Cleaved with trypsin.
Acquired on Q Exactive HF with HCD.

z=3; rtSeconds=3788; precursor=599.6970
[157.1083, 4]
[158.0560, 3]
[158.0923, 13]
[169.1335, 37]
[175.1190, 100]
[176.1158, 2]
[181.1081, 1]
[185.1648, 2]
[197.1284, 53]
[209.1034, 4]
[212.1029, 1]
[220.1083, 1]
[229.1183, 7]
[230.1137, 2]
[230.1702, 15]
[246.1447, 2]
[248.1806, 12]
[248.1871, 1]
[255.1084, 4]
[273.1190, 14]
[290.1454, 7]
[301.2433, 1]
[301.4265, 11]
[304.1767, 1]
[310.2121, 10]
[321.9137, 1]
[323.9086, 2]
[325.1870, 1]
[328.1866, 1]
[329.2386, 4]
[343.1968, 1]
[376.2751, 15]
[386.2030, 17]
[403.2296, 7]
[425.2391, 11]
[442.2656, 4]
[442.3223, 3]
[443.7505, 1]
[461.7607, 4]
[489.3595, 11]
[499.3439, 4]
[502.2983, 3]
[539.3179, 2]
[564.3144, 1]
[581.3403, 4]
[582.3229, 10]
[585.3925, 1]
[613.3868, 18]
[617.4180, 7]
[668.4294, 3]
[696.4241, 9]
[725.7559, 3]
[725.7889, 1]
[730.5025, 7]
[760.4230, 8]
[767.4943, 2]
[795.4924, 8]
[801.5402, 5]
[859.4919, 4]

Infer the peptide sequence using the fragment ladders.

From precursor m/z 599.6970 and charge 3+, the neutral mass comes to 1796.069 Da.

Reading from the C-terminal end, the y series starts at water plus a proton (19.018):
y1 376.2751: +357.2573 = K(+229.16)
y2 489.3595: +113.0844 = L/I
y3 617.4180: +128.0585 = Q
y4 730.5025: +113.0845 = L/I
y5 801.5402: +71.0377 = A
Last y ion to MH+: 995.54 = a gap of unknown composition

b ladder, read from the N-terminal end, beginning with a proton (1.007):
b1 329.2386: +328.2313 = V with the terminal +229.16
b2 442.3223: +113.0837 = L/I
b3 499.3439: +57.0216 = G
b4 613.3868: +114.0429 = N
b5 760.4230: +147.0362 = M(+15.99)
b6 859.4919: +99.0689 = V

Between the cleavages of b 859.4919 and y 801.5402, by the precursor mass: 137.05 = H

The peptide that matches is [TMT6plex]-VLGNM[Oxidation]VHAIQIK[TMT6plex], with a calculated mass of 1796.075 Da. The mass differences alone cannot distinguish L from I.

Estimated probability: 99%
Ions assigned:
230.1702 tag ion
301.2433 a1
329.2386 b1
376.2751 y1
442.3223 b2
489.3595 y2
499.3439 b3
582.3229 b9-17^2+
585.3925 a4
613.3868 b4
617.4180 y3
696.4241 b5-64
730.5025 y4
760.4230 b5
795.4924 b6-64
801.5402 y5
859.4919 b6